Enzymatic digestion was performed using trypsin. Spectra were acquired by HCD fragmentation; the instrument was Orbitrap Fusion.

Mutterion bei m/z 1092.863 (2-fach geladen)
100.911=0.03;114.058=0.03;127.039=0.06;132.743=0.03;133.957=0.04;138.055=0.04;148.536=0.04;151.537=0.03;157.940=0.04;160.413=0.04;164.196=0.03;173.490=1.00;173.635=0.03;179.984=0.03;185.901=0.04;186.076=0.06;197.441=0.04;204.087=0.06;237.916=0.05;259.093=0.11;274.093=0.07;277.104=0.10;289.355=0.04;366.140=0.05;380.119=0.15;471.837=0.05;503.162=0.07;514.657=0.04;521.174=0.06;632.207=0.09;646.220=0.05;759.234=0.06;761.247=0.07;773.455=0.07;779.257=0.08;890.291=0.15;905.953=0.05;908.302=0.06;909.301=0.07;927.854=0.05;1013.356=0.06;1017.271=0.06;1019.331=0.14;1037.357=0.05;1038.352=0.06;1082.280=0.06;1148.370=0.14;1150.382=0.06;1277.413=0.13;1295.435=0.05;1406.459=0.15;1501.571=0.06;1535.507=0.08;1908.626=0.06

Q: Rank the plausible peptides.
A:
1. DEEEEEEEEEEEEEEDE 90%
2. DEEEEEEEEEEEEEDEE 10%

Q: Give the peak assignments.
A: 521.174 (y4) | 779.257 (y6) | 908.302 (y7) | 1295.435 (y10) | 503.162 (b4) | 632.207 (b5) | 761.247 (b6) | 890.291 (b7) | 1019.331 (b8) | 1148.370 (b9) | 1277.413 (b10) | 1406.459 (b11) | 1535.507 (b12)

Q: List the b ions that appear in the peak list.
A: b4, b5, b6, b7, b8, b9, b10, b11 and b12.

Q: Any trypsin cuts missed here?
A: None present.